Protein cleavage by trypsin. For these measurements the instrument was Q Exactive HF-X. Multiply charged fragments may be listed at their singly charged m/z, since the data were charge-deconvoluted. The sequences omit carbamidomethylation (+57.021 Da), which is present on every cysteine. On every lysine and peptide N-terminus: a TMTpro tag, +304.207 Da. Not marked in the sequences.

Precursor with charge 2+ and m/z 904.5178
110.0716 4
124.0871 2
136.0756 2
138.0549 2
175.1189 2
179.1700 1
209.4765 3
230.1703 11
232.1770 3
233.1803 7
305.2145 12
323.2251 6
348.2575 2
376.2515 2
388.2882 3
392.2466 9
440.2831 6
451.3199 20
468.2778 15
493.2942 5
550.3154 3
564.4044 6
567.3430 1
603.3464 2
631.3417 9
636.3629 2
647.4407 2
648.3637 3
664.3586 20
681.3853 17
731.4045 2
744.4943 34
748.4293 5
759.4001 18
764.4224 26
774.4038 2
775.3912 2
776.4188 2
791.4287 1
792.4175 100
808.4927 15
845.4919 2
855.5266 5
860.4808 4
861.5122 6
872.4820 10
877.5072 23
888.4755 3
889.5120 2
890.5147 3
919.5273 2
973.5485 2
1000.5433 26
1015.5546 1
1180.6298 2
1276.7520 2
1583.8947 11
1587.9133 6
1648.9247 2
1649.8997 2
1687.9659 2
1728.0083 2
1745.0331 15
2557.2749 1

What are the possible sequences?
YYQLQPM(ox)IK (high)

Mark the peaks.
y1 at 451.3199 | y2 at 564.4044 | y4 at 808.4927 | b1 at 468.2778 | b2 at 631.3417 | b3 at 759.4001 | b4 at 872.4820 | b5 at 1000.5433 | y3-64 at 647.4407 | y4-64 at 744.4943 | y5-17 at 919.5273 | y8-64 at 1276.7520 | b7-64 at 1180.6298 | a1 at 440.2831 | a2 at 603.3464 | a3 at 731.4045 | imm. Y at 136.0756 | cleaved tag at 305.2145

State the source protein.
BTB/POZ domain-containing protein KCTD15 isoform X3 (KCTD15, A0A9F2WKV4), residues 160 to 168.

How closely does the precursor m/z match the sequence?
Calc. m/z 904.5172, error +0.6 ppm.

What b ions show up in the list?
b1, b2, b3, b4 and b5.

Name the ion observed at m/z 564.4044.
What appears at m/z 564.4044 is y2, namely the last 2 residues (IK), charge 1+.